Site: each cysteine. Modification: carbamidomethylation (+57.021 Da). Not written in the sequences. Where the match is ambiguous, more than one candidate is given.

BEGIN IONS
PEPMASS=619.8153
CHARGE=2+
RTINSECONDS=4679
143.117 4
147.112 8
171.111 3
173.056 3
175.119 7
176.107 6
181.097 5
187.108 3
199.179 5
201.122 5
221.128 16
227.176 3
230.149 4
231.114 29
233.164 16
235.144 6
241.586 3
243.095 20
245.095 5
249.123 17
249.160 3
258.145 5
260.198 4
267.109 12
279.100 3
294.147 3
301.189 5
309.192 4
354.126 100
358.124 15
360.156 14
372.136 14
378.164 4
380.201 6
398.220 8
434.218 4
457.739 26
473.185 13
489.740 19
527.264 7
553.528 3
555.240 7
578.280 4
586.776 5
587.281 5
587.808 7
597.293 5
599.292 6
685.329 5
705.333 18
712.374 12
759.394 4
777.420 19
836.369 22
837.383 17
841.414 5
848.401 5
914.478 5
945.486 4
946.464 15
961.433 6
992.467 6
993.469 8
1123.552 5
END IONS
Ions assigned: y1 = 147.112, y2-CH4SO = 230.149, a2 = 233.164, y2 = 294.147, y3-CH4SO = 301.189, b3 = 398.220, y8-CH4SO++ = 457.739, y8++ = 489.740, b4 = 527.264, y5 = 599.292, y6 = 712.374, y7-CH4SO = 777.420, y7 = 841.414, y8-CH4SO = 914.478, b8 = 945.486
Peptide: FLHEISFAM[+15.9949]K
ID confidence: near certain
Alternatives: none in contention
Elemental formula: C58H87N13O15S | Calculated mass: 1237.6165 Da | Precursor mass error: -0.4 ppm | Explained intensity: 23% | Bonds covered: 6 of 9 | Precursor neutral mass: 1237.616 Da | Stretches of unproven order: F1-L2, S6-A8

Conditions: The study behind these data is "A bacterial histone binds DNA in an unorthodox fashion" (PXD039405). Recorded for this sample: organism: Bdellovibrio bacteriovorus; material: cells; extract: whole cell extract; method: Q Exactive, HCD, 120 min gradient. Peptides were produced with trypsin as the protease. The technique used to fragment the peptides was HCD.